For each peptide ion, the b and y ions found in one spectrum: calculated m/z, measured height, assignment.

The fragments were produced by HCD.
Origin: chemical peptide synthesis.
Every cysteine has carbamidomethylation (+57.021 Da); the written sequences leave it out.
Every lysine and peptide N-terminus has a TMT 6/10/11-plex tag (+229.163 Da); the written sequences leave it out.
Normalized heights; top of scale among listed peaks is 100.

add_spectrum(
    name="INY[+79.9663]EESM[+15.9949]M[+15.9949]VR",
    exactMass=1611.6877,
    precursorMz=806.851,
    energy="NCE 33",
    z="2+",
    msms={175.119: (100, "y1"), 274.187: (36, "y2"), 343.254: (85, "b1"), 421.223: (10, "y3"), 457.297: (27, "b2"), 655.290: (10, "y5"), 700.327: (23, "b3"), 784.333: (7, "y6"), 829.369: (33, "b4"), 958.412: (37, "b5"), 1045.444: (15, "b6"), 1192.479: (6, "b7"), 1270.448: (6, "y9"), 1438.583: (6, "b9")}
)

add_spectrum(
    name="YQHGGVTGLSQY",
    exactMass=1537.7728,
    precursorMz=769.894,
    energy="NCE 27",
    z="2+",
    msms={182.081: (4, "y1"), 310.140: (14, "y2"), 393.234: (5, "b1"), 397.172: (13, "y3"), 436.235: (27, "b6²⁺"), 486.759: (18, "b7²⁺"), 510.256: (2, "y4"), 515.269: (100, "b8²⁺"), 521.292: (16, "b2"), 567.277: (3, "y5"), 571.811: (63, "b9²⁺"), 615.327: (53, "b10²⁺"), 658.351: (30, "b3"), 668.325: (9, "y6"), 679.357: (45, "b11²⁺"), 715.372: (12, "b4"), 772.394: (17, "b5"), 871.462: (41, "b6"), 881.436: (2, "y9"), 972.510: (15, "b7"), 1018.495: (2, "y10"), 1029.531: (21, "b8"), 1142.616: (35, "b9"), 1229.648: (16, "b10"), 1357.706: (1, "b11")}
)

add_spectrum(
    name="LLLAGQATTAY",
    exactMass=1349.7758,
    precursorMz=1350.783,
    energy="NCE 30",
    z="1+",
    msms={253.118: (1, "y2"), 343.254: (61, "b1"), 456.338: (98, "b2"), 569.422: (100, "b3"), 640.460: (71, "b4"), 697.481: (31, "b5"), 825.540: (51, "b6"), 896.577: (36, "b7"), 997.624: (21, "b8"), 1098.672: (11, "b9"), 1169.709: (8, "b10")}
)

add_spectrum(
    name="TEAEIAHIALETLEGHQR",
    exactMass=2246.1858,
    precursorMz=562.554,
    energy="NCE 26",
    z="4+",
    msms={249.133: (15, "y4²⁺"), 303.178: (10, "y2"), 313.654: (26, "y5²⁺"), 370.196: (12, "y6²⁺"), 420.720: (32, "y7²⁺"), 468.585: (58, "y12³⁺"), 491.264: (77, "b7²⁺"), 492.264: (30, "y13³⁺"), 497.258: (85, "y4"), 529.958: (38, "y14³⁺"), 541.783: (9, "y9²⁺"), 547.806: (56, "b8²⁺"), 577.302: (61, "y10²⁺"), 583.324: (49, "b9²⁺"), 626.300: (90, "y5"), 633.844: (47, "y11²⁺"), 639.866: (33, "b10²⁺"), 660.340: (52, "b4"), 702.373: (41, "y12²⁺"), 704.388: (93, "b11²⁺"), 737.892: (15, "y13²⁺"), 739.385: (13, "y6"), 754.912: (100, "b12²⁺"), 840.432: (9, "y7"), 844.461: (54, "b6"), 875.975: (15, "b14²⁺")}
)

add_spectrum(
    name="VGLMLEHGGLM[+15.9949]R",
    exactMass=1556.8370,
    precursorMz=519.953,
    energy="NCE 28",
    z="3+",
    msms={175.119: (10, "y1"), 322.154: (1, "y2"), 329.239: (5, "b1"), 343.674: (100, "y6²⁺"), 386.260: (4, "b2"), 408.195: (14, "y7²⁺"), 435.238: (2, "y3"), 464.737: (8, "y8²⁺"), 492.260: (18, "y4"), 499.344: (21, "b3"), 505.289: (72, "b7²⁺"), 530.257: (2, "y9²⁺"), 533.799: (24, "b8²⁺"), 549.281: (91, "y5"), 562.310: (9, "b9²⁺"), 615.310: (3, "y11²⁺"), 618.852: (11, "b10²⁺"), 630.385: (85, "b4"), 686.340: (37, "y6"), 692.370: (11, "b11²⁺"), 743.469: (44, "b5"), 815.383: (13, "y7"), 872.511: (85, "b6"), 928.467: (4, "y8")}
)

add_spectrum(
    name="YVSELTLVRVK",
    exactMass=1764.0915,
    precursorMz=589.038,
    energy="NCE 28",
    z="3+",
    msms={365.760: (8, "y4²⁺"), 376.276: (42, "y1"), 393.234: (19, "b1"), 475.344: (31, "y2"), 492.302: (8, "b2"), 529.368: (100, "y7²⁺"), 637.406: (31, "y9²⁺"), 645.885: (23, "b9²⁺"), 686.940: (35, "y10²⁺"), 695.419: (8, "b10²⁺"), 708.377: (42, "b4"), 922.508: (12, "b6"), 1035.592: (8, "b7")}
)

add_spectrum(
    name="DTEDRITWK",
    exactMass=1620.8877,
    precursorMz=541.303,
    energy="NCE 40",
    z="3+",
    msms={345.197: (40, "b1"), 376.276: (100, "y1"), 423.711: (30, "b5²⁺"), 446.245: (28, "b2"), 466.798: (60, "y5²⁺"), 524.311: (43, "y6²⁺"), 530.777: (5, "b7²⁺"), 562.355: (64, "y2"), 575.287: (50, "b3"), 588.832: (4, "y7²⁺"), 623.817: (5, "b8²⁺"), 639.356: (51, "y8²⁺"), 663.403: (77, "y3"), 690.314: (70, "b4"), 776.487: (31, "y4")}
)